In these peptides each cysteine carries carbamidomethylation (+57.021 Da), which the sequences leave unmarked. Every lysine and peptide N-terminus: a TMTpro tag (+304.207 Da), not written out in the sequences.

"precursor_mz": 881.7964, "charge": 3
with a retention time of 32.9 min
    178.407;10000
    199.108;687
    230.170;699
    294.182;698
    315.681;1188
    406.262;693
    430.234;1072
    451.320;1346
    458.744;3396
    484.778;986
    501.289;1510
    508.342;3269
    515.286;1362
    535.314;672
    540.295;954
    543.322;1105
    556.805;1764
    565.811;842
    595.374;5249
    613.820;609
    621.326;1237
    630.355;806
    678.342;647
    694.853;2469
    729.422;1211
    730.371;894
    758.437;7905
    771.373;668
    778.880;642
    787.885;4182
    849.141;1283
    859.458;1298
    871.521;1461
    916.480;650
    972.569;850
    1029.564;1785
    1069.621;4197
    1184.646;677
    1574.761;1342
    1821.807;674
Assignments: -
Rank 1: no confident match

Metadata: The sample derives from Homo sapiens. Cells lysed in 8 M urea/EPPS, reduced (TCEP), alkylated (iodoacetamide), methanol-chloroform precipitated, trypsin digested, TMT labelled and fractionated; analysed on Orbitrap Fusion Lumos. Digestion: trypsin. Acquisition details: instrument Orbitrap Fusion Lumos, fragmentation HCD.